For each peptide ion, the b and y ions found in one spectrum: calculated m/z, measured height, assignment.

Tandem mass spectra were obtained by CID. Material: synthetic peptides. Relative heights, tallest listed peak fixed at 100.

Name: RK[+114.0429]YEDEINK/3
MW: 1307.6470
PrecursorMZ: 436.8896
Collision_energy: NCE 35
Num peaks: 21
147.1128 3 y1
200.1268 2 b2(2+)
261.1557 12 y2
281.6584 19 b3(2+)
309.6583 7 y5(2+)
346.1797 33 b4(2+)
374.2398 31 y3
399.2463 100 b2
403.6932 27 b5(2+)
455.7113 5 y7(2+)
468.2145 18 b6(2+)
503.2824 26 y4
524.7565 14 b7(2+)
562.3096 10 b3
581.7780 5 b8(2+)
618.3093 58 y5
691.3522 9 b4
747.3519 10 y6
806.3792 2 b5
910.4153 1 y7
935.4218 1 b6

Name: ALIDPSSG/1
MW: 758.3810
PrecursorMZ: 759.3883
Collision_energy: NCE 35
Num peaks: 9
250.1034 2 y3
347.1561 100 y4
413.2395 11 b4
462.1831 50 y5
510.2922 6 b5
575.2672 20 y6
597.3243 17 b6
684.3563 72 b7
688.3512 1 y7

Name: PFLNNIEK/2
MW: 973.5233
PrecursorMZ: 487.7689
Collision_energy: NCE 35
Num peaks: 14
147.1128 5 y1
245.1284 28 b2
276.1554 7 y2
358.2125 7 b3
389.2395 3 y3
439.2425 10 y7(2+)
472.2554 8 b4
503.2824 5 y4
586.2984 3 b5
617.3253 31 y5
699.3824 5 b6
730.4094 100 y6
828.4250 10 b7
877.4778 26 y7

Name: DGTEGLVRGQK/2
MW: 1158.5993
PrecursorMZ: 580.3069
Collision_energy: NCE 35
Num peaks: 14
274.1034 2 b3
332.1928 4 y3
379.2376 5 y7(2+)
443.7589 7 y8(2+)
488.2939 9 y4
494.2827 7 y9(2+)
522.7935 100 y10(2+)
587.3624 9 y5
700.4464 4 y6
757.4679 21 y7
828.4210 4 b8
885.4424 2 b9
886.5105 5 y8
1013.5010 7 b10

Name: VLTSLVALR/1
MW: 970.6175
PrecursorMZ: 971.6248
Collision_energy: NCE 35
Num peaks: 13
288.2030 3 y2
314.2074 16 b3
359.2401 14 y3
401.2395 34 b4
458.3085 31 y4
514.3235 100 b5
571.3926 63 y5
613.3920 51 b6
658.4246 39 y6
684.4291 79 b7
759.4723 51 y7
797.5131 37 b8
872.5564 7 y8

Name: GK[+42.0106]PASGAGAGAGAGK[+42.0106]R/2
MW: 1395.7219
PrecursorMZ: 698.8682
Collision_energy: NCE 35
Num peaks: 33
228.1343 5 b2
325.1870 2 b3
365.2037 1 y8(2+)
393.7145 1 y9(2+)
396.2242 3 b4
398.7010 1 b10(2+)
402.2459 4 y3
429.2330 5 y10(2+)
462.7303 1 b12(2+)
473.2831 4 y4
483.2562 4 b5
501.2598 1 y12(2+)
526.7596 1 b14(2+)
530.3045 7 y5
540.2776 2 b6
585.3047 100 y14(2+)
601.3416 5 y6
611.3148 6 b7
611.8124 2 b15(2+)
658.3631 10 y7
668.3362 4 b8
729.4002 4 y8
739.3734 3 b9
786.4217 9 y9
796.3948 1 b10
857.4588 4 y10
867.4319 3 b11
914.4802 7 y11
995.4905 3 b13
1001.5123 8 y12
1072.5494 1 y13
1169.6022 27 y14
1222.6174 2 b15

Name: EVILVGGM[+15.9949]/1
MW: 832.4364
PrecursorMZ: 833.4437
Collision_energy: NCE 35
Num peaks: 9
280.0962 11 y3
342.2024 21 b3
379.1646 51 y4
455.2864 51 b4
492.2487 70 y5
554.3548 100 b5
605.3327 34 y6
611.3763 30 b6
668.3978 42 b7

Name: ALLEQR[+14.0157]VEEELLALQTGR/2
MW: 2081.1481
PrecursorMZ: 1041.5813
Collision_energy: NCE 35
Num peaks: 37
333.1881 3 y3
427.2551 4 b4
461.2467 9 y4
541.7957 2 b9(2+)
555.3137 3 b5
574.3307 16 y5
606.3170 14 b10(2+)
629.8355 1 y11(2+)
645.3679 28 y6
662.8590 6 b11(2+)
719.4010 3 b12(2+)
725.4304 10 b6
754.9196 2 b13(2+)
758.4519 20 y7
764.4281 9 y13(2+)
811.4616 6 b14(2+)
824.4988 6 b7
828.4574 100 y14(2+)
871.5359 48 y8
892.9787 7 y15(2+)
949.5207 9 y16(2+)
953.5414 36 b8
954.5255 17 b17(2+)
1000.5786 54 y9
1006.0627 7 y17(2+)
1082.5841 38 b9
1129.6212 58 y10
1211.6266 35 b10
1258.6637 43 y11
1324.7107 17 b11
1357.7322 57 y12
1437.7948 23 b12
1508.8319 23 b13
1621.9159 16 b14
1749.9745 7 b15
1851.0222 1 b16
1908.0437 6 b17

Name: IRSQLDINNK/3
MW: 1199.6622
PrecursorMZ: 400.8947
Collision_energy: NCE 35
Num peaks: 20
243.1452 11 b4(2+)
244.6450 12 y4(2+)
261.1557 3 y2
270.1924 11 b2
299.6872 55 b5(2+)
302.1585 22 y5(2+)
357.2245 98 b3
358.7005 15 y6(2+)
375.1987 44 y3
413.7427 17 b7(2+)
466.2458 13 y8(2+)
470.7642 2 b8(2+)
485.2831 51 b4
488.2827 68 y4
527.7856 3 b9(2+)
544.2964 8 y9(2+)
598.3671 16 b5
603.3097 100 y5
713.3940 13 b6
716.3937 7 y6

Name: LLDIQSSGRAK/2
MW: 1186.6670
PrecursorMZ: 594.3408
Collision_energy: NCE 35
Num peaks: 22
218.1499 3 y2
227.1754 18 b2
303.1719 2 y6(2+)
342.2024 81 b3
367.2012 6 y7(2+)
374.2510 3 y3
423.7432 51 y8(2+)
431.2725 19 y4
455.2864 13 b4
481.2567 98 y9(2+)
485.7694 3 b9(2+)
518.3045 30 y5
521.2880 2 b10(2+)
537.7988 38 y10(2+)
583.3450 9 b5
605.3365 100 y6
670.3770 4 b6
733.3951 96 y7
846.4792 31 y8
961.5061 48 y9
970.5316 8 b9
1041.5687 12 b10

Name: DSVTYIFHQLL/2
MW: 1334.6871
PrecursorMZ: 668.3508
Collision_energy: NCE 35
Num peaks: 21
245.1860 4 y2
302.1347 4 b3
373.2445 6 y3
385.7316 9 y6(2+)
403.1823 17 b4
510.3035 34 y4
546.2615 28 b9(2+)
566.2457 13 b5
567.3213 19 y9(2+)
602.8035 100 b10(2+)
610.8373 4 y10(2+)
657.3719 43 y5
679.3297 17 b6
770.4559 51 y6
826.3981 13 b7
933.5193 36 y7
963.4570 15 b8
1034.5669 43 y8
1091.5156 47 b9
1133.6354 2 y9
1204.5997 19 b10

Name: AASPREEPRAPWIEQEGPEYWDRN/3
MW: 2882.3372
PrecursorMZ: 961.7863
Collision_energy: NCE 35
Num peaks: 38
289.1619 4 y2
483.2674 4 b5
497.7569 7 b9(2+)
533.2755 2 b10(2+)
581.8018 1 b11(2+)
590.2681 2 y4
612.3100 8 b6
674.8415 4 b12(2+)
711.7997 2 y11(2+)
731.3835 5 b13(2+)
741.3526 76 b7
753.3315 12 y5
795.9048 33 b14(2+)
838.4053 1 b8
859.9341 9 b15(2+)
861.3813 1 y13(2+)
882.3741 1 y6
909.9077 6 y14(2+)
924.4554 75 b16(2+)
945.4263 2 y15(2+)
952.9661 2 b17(2+)
979.4268 5 y7
994.5065 1 b9
1001.4925 3 b18(2+)
1036.4482 26 y8
1066.0138 39 b19(2+)
1072.0032 100 y17(2+)
1136.5245 3 y18(2+)
1147.5454 14 b20(2+)
1165.4908 5 y9
1201.0458 3 y19(2+)
1240.5851 7 b21(2+)
1293.5494 7 y10
1298.0986 76 b22(2+)
1406.6573 2 y23(2+)
1422.5920 4 y11
1535.6761 1 y12
1818.8082 2 y14